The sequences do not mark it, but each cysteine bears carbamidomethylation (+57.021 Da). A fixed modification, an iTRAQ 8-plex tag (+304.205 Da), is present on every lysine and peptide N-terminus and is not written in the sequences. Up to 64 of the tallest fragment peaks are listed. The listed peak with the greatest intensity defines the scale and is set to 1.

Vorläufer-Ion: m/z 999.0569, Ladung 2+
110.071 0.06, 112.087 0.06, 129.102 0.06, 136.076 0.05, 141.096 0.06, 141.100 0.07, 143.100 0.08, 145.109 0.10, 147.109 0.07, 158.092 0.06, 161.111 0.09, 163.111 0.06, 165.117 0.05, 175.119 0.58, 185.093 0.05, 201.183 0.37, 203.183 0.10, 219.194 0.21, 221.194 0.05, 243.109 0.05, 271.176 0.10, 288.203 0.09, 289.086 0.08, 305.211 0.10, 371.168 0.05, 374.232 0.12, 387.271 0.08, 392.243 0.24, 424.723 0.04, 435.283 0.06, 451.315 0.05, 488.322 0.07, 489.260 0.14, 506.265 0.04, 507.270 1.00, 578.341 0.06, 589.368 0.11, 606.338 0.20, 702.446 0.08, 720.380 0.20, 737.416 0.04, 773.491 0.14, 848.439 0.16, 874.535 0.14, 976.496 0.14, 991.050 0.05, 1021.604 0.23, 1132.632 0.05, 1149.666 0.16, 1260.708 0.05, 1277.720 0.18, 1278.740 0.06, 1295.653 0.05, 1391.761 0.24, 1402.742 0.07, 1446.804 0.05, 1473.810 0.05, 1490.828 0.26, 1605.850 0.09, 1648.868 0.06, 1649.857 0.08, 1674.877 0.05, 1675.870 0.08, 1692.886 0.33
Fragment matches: 175.12 y1+, 288.20 y2+, 387.27 y3+, 488.32 y4+, 589.37 y5+, 702.45 y6+, 773.49 y7+, 874.54 y8+, 1021.60 y9+, 1149.67 y10+, 1277.72 y11+, 1391.76 y12+, 1490.83 y13+, 1605.85 y14+, 392.24 b1+, 507.27 b2+, 606.34 b3+, 720.38 b4+, 848.44 b5+, 976.50 b6+, 1295.65 b9+, 158.09 y1-NH3+, 271.18 y2-NH3+, 1132.63 y10-NH3+, 1260.71 y11-NH3+, 1473.81 y13-NH3+, 737.42 y13-NH3++, 489.26 b2-H2O+, 1692.89 b13-NH3+, 578.34 a3+, 243.11 int. NQ, 371.17 int. NQQ, 112.09 immonium R-NH3, 305.21 cleaved tag
Candidate: SDVNQQFTALTTVLR (near certain, 99%)
Modified residues: only the fixed ones; Molecular formula: C80[13C]7H145N24[15N]O28; Theoretical neutral mass: 1996.0896 Da; Bond coverage: 14 of 14; Source protein: BHLH domain-containing protein (PTTT1_LOCUS23165, A0A8J9SM20); Protein positions: 155-169; Residues the ladder does not order: none

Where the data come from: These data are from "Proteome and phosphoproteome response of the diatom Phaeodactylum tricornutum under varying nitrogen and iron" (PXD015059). The sample originates from Phaeodactylum tricornutum. The diatom Phaeodactylum tricornutum was grown under varying iron levels over a diel cycle, or under short-term nitrogen changes with different nitrogen sources. The proteome and phosphoproteome were profiled with iTRAQ labelling to find phosphorylation changes tied to nutrient status. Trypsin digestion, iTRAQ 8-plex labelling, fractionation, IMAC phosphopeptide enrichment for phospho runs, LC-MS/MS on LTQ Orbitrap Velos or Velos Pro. Experimental condition: material: cells. Peptides were produced with trypsin as the protease. Spectra from LTQ Orbitrap Velos.